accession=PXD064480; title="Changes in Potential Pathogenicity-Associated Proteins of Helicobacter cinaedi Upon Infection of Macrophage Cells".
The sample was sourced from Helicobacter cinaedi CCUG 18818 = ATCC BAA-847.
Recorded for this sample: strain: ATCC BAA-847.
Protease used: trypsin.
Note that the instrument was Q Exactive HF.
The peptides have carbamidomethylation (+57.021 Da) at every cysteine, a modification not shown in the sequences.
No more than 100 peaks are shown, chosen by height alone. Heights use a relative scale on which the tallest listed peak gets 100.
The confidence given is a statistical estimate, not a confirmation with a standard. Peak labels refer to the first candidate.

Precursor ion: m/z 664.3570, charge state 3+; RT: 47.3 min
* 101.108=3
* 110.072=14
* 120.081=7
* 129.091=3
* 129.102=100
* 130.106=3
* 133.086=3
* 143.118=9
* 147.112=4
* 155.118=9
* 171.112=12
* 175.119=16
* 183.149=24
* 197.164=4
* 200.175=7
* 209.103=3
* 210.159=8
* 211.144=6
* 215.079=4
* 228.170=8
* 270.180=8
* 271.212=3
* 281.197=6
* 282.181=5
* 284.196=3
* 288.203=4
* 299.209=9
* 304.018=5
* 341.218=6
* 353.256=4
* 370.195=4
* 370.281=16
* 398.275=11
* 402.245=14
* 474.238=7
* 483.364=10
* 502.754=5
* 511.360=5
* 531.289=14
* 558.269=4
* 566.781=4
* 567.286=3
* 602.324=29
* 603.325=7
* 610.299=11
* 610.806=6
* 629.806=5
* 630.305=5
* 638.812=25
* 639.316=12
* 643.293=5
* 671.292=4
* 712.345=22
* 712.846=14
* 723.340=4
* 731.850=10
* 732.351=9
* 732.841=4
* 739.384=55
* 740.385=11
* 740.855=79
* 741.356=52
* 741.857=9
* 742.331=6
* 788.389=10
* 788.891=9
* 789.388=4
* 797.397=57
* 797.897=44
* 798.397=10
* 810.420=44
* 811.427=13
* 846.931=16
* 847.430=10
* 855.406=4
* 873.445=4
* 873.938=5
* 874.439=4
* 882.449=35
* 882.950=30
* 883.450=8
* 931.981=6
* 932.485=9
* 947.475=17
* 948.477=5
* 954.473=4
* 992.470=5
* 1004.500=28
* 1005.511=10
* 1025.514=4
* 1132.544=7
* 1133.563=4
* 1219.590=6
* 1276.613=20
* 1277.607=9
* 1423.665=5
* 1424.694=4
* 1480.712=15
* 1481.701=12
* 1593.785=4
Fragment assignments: y1+ at 175.119 | y2+ at 288.203 | y3+ at 402.245 | y4+ at 531.289 | y5+ at 602.324 | y6+ at 739.384 | y6++ at 370.195 | y7+ at 810.420 | y8+ at 947.475 | y8++ at 474.238 | y9+ at 1004.500 | y9++ at 502.754 | y10++ at 566.781 | y11+ at 1219.590 | y11++ at 610.299 | y12+ at 1276.613 | y12++ at 638.812 | y13++ at 712.345 | y14+ at 1480.712 | y14++ at 740.855 | y15+ at 1593.785 | y15++ at 797.397 | y16++ at 846.931 | y17++ at 882.449 | y18++ at 931.981 | b2+ at 228.170 | b3+ at 299.209 | b4+ at 398.275 | b5+ at 511.360 | y10-NH3++ at 558.269 | y12-H2O++ at 629.806 | y14-H2O++ at 731.850 | y15-H2O++ at 788.389 | y17-H2O++ at 873.445 | y17-NH3++ at 873.938 | b2-H2O+ at 210.159 | b2-NH3+ at 211.144 | b3-H2O+ at 281.197 | b3-NH3+ at 282.181 | a1+ at 101.108 | a2+ at 200.175 | a3+ at 271.212 | a4+ at 370.281 | a5+ at 483.364 | int(VA-CO) at 143.118 | int(VA) at 171.112 | int(HA) at 209.103 | int(VAV) at 270.180 | int(AVI) at 284.196 | int(AVIG) at 341.218 | immonium H at 110.072 | immonium F at 120.081 | y10++ 13C at 567.286 | y5+ 13C at 603.325 | y11++ 13C at 610.806 | y12-H2O++ 13C at 630.305 | y12++ 13C at 639.316 | y13++ 13C at 712.846 | y14-H2O++ 13C at 732.351 | y6+ 13C at 740.385 | y14++ 13C at 741.356 | y14++ 13C2 at 741.857 | y15-H2O++ 13C at 788.891 | y15-H2O++ 13C2 at 789.388 | y15++ 13C at 797.897 | y15++ 13C2 at 798.397 | y7+ 13C at 811.427 | y16++ 13C at 847.430 | y17-NH3++ 13C at 874.439 | y17++ 13C at 882.950 | y17++ 13C2 at 883.450 | y18++ 13C at 932.485 | y8+ 13C at 948.477 | y9+ 13C at 1005.511 | y12+ 13C at 1277.607
Likeliest peptide: KVAVIGFGSQGHAHAENLR (99%)
Mods: none
Intensity explained: 81%
Backbone bonds with an ion: 18 of 18
Neutral mass: 1990.049 Da
Stretches of unproven order: none